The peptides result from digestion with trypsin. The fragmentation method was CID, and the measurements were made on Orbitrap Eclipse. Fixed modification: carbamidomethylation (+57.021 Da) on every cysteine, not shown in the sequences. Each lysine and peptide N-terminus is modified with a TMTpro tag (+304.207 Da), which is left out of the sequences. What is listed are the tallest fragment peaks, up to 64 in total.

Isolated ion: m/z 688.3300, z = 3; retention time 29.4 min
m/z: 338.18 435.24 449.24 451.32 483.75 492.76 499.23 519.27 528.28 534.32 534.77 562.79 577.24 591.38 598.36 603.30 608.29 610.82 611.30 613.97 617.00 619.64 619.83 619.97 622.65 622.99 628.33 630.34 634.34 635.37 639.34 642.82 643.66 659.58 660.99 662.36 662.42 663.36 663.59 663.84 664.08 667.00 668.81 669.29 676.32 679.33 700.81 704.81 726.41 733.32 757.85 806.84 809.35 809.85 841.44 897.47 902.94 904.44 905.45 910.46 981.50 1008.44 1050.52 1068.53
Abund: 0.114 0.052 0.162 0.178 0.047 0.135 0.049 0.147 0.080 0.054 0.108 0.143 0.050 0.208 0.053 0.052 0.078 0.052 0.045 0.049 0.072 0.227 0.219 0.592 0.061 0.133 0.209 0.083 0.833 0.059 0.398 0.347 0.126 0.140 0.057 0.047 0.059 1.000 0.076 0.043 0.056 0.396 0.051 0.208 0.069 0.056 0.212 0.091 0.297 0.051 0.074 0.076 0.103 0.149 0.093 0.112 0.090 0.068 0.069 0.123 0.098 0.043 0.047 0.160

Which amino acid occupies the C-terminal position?
K = lysine.

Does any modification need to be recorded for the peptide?
Yes. On the peptide: phosphorylation on S9 and oxidation on M13.

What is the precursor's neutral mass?
In daltons, 2061.968, from (m/z − 1.00728) × 3.

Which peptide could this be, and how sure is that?
1) GTAEPHSAS[+79.9663]DAGM[+15.9949]K	high

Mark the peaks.
b6 2+ at 449.24, y1 at 451.32, b7-H2O 2+ at 483.75, b7 2+ at 492.76, b8-H2O 2+ at 519.27, b8 2+ at 528.28, b3 at 534.32, y8-H3PO4 2+ at 534.77, b9-H3PO4 2+ at 562.79, y3-CH4SO at 591.38, y2 at 598.36, y9-H3PO4 2+ at 603.30, a4 at 635.37, y4-CH4SO at 662.42, b4 at 663.36, precursor-CH4SO 3+ at 667.00, y10-CH4SO 2+ at 668.81, b10 2+ at 669.29, y10 2+ at 700.81, b11 2+ at 704.81, y4 at 726.41, b12 2+ at 733.32, b13-H3PO4 2+ at 757.85, b13 2+ at 806.84, y5 at 841.44, b6 at 897.47, y6-H3PO4 at 910.46, y7-H3PO4 at 981.50, y6 at 1008.44, y8-H3PO4 at 1068.53

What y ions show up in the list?
y1, y2, y4, y5, y6 and y10.